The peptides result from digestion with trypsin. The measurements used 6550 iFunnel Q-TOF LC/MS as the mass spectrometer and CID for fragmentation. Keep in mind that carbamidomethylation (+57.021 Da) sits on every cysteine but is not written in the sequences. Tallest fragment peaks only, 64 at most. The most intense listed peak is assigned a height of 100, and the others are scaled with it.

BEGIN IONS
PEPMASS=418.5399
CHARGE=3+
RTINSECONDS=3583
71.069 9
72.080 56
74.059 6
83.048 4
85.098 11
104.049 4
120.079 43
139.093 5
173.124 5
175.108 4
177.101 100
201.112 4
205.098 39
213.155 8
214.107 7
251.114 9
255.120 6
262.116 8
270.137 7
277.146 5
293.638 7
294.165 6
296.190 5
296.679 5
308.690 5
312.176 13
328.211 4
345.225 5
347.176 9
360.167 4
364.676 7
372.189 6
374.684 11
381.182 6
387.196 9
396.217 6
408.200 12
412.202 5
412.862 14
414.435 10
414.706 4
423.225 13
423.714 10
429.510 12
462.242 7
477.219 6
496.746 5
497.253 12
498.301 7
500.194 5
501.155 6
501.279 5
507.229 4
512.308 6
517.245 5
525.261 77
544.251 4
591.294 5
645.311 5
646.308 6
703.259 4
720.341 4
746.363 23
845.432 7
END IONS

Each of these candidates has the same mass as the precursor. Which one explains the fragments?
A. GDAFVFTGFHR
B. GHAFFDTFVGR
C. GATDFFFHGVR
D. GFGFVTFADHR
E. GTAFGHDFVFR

The answer is D, GFGFVTFADHR. The counts of b and y ions that match are 1 for A, 0 for B, 0 for C, 10 for D and 0 for E.

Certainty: 99%
Assignments: y2 (312.176) | y3^2 (214.107) | y5 (645.311) | y6 (746.363) | y7 (845.432) | y7^2 (423.225) | y8^2 (496.746) | y9^2 (525.261) | b2 (205.098) | b3 (262.116) | y6-18^2 (364.676) | y7-17^2 (414.706) | b6-18 (591.294) | a2 (177.101) | precursor-17^3 (412.862) | Imm-V (72.080) | Imm-T (74.059) | Imm-F (120.079)